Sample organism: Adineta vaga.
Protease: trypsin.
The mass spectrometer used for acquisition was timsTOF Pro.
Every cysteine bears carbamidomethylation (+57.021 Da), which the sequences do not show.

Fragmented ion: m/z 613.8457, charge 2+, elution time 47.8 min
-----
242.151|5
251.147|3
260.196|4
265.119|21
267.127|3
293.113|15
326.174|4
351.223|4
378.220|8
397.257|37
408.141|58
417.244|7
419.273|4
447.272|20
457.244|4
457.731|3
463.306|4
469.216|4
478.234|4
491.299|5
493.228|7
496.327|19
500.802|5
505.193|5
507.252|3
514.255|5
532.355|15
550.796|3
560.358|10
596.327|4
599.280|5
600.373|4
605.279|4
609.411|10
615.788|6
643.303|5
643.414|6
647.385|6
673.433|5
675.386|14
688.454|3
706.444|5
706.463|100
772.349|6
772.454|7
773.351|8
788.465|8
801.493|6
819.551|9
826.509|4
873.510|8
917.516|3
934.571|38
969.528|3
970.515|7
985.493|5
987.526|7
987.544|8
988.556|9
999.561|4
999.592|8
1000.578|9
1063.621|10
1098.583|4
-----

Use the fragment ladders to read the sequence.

Precursor m/z 613.8457, charge 2+, neutral mass 1225.677 Da.

Series: y; read from: C-terminus; start: water plus a proton (19.018):
y2 260.196: +241.178 = a gap, perhaps K + L/I
y3 397.257: +137.061 = H
y4 496.327: +99.070 = V
y5 609.411: +113.084 = L/I
y6 706.463: +97.052 = P
y7 819.551: +113.088 = L/I
y8 934.571: +115.020 = D
y9 1063.621: +129.050 = E
Subtracting the last y ion from MH+: 163.06 = Y

Series: b; read from: N-terminus; start: a proton (1.007):
b2 293.113: +292.106 = a gap, perhaps E + Y
b3 408.141: +115.028 = D

The steps fix YEDLPLVH(241.178 Da), where a mass stands for residues that they leave open. Each L may be isoleucine.

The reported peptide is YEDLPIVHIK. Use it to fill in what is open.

241.178 = IK (calculated 241.179)
Total: 1225.671 Da calculated, 1225.677 Da from the precursor.

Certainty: 99%
Assignments: 260.196 (y2), 397.257 (y3), 496.327 (y4), 609.411 (y5), 706.463 (y6), 819.551 (y7), 934.571 (y8), 1063.621 (y9), 293.113 (b2), 408.141 (b3), 265.119 (a2), 326.174 (int DLP), 447.272 (int PIVH), 463.306 (int IVHI), 560.358 (int PIVHI)